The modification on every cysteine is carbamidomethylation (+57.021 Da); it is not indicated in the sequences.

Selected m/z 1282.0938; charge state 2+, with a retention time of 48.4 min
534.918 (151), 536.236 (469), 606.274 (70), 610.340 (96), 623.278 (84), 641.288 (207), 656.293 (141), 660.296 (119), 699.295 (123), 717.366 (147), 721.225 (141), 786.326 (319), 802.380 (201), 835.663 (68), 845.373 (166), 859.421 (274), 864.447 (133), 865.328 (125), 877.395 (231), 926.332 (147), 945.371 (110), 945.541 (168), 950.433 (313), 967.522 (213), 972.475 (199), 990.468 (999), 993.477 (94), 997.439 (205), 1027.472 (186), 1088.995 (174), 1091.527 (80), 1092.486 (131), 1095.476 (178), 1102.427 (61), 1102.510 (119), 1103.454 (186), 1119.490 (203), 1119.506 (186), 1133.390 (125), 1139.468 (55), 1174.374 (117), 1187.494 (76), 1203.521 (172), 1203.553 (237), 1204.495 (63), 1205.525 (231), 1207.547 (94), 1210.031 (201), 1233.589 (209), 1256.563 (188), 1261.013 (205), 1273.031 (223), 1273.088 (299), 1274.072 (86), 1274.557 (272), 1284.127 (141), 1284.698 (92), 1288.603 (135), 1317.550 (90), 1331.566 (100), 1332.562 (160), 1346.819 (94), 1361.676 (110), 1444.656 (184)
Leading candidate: TSSLESASNIELQTTNTSYEEMK
Confidence: probable, 90%
Other possibilities: nothing close
Modifications: none
Error: +3.4 ppm
Intensity explained: 32%
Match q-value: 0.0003
Protein: Lipopolysaccharide-responsive and beige-like anchor protein (LRBA, P50851)
Position in protein: 998-1020
Taxon: Homo sapiens
Precursor neutral mass: 2562.173 Da
Order taken from the database: T1-N9, T14-T17, E20-K23
Marked peaks:
- y4, 536.236
- y5, 699.295
- y6, 786.326
- b9, 877.395
- b10-H2O, 972.475
- b10, 990.468
- b11-NH3, 1102.510
- b11, 1119.506
- y10, 1203.521
- prec-H2O++, 1273.088
- y11, 1331.566
- y11 isotope, 1332.562
- y12, 1444.656

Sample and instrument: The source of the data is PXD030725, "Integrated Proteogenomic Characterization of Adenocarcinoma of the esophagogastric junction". The sample originates from Homo sapiens. Sample conditions: material: esophagogastric junction tissue. Protease for the digest: trypsin. Instrument: autoflex.